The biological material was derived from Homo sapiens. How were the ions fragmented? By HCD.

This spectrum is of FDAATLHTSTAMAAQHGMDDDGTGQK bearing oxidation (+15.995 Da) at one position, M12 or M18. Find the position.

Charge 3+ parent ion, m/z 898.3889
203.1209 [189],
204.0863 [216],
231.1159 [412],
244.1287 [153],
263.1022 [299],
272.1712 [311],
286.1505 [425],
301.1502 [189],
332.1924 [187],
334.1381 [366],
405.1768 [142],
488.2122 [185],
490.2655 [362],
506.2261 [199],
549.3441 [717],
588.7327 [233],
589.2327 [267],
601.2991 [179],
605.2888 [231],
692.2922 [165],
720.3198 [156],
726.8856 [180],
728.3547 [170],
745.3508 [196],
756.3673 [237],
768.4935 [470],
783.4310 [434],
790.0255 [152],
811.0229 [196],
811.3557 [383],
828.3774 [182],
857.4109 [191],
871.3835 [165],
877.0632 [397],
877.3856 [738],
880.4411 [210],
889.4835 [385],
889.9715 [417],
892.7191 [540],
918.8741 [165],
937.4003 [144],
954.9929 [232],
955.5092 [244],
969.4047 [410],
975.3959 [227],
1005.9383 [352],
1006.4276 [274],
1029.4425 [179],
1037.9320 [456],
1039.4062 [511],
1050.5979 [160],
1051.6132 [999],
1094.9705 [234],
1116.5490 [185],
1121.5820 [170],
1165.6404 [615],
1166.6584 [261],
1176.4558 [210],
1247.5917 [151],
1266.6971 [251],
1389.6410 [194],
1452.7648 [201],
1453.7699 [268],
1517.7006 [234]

The signal assigned to y11^2 at 588.7327, y10 at 1039.4062 and b15 at 1517.7006 is compatible with M18 and not with M12. The site of modification is M18; the peptide is FDAATLHTSTAMAAQHGM[+15.9949]DDDGTGQK.

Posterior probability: 0.99
Identified fragments: AAT internal at 244.1287, b2 at 263.1022, y3 at 332.1924, b3 at 334.1381, b4 at 405.1768, b5-H2O at 488.2122, y5 at 490.2655, b5 at 506.2261, y11^2 at 588.7327, y11^2 13C at 589.2327, b6-H2O at 601.2991, y6 at 605.2888, y7 at 720.3198, b7 at 756.3673, y24^3 at 811.0229, y24^3 13C at 811.3557, b8 at 857.4109, precursor-CH4SO^3 at 877.0632, precursor-NH3^3 at 892.7191, y18^2 at 918.8741, y19-CH4SO^2 at 937.4003, y19^2 at 969.4047, y10-CH4SO at 975.3959, y20-CH4SO^2 at 1005.9383, y20^2 at 1037.9320, y10 at 1039.4062, b11 at 1116.5490, y11 at 1176.4558, b12 at 1247.5917, b14 at 1389.6410, b15 at 1517.7006